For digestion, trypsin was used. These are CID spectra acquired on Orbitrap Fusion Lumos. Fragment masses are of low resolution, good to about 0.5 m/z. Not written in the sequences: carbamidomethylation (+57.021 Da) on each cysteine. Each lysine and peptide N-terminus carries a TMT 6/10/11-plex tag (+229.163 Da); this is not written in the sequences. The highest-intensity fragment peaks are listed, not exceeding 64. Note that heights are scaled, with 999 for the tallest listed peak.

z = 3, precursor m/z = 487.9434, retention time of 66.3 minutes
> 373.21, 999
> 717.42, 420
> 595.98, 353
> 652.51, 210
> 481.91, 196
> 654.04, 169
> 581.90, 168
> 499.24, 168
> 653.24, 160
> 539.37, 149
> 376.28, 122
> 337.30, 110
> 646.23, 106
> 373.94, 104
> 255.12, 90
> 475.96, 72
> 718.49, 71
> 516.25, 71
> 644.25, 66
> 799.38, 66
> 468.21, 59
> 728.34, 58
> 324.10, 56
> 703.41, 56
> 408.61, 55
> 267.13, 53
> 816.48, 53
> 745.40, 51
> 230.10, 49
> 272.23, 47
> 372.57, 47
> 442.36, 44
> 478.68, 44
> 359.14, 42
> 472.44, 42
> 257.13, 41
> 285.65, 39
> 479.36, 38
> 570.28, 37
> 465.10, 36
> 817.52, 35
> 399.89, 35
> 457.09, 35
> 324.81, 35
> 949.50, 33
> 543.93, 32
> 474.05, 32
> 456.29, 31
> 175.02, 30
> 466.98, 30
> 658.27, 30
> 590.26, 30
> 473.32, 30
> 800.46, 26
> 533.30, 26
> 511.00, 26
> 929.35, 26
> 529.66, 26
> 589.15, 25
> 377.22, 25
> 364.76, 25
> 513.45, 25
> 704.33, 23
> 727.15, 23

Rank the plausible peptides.
FRPDAFGGLPR - confident

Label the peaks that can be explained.
- 175.02: y1
- 255.12: y2-NH3
- 272.23: y2
- 359.14: y7^2+
- 373.21: b4^2+
- 442.36: y4
- 499.24: y5
- 533.30: b2
- 539.37: b8^2+
- 595.98: b9^2+
- 646.23: y6
- 717.42: y7
- 718.49: y7 isotope
- 745.40: b4
- 816.48: b5
- 817.52: b5 isotope
- 929.35: y9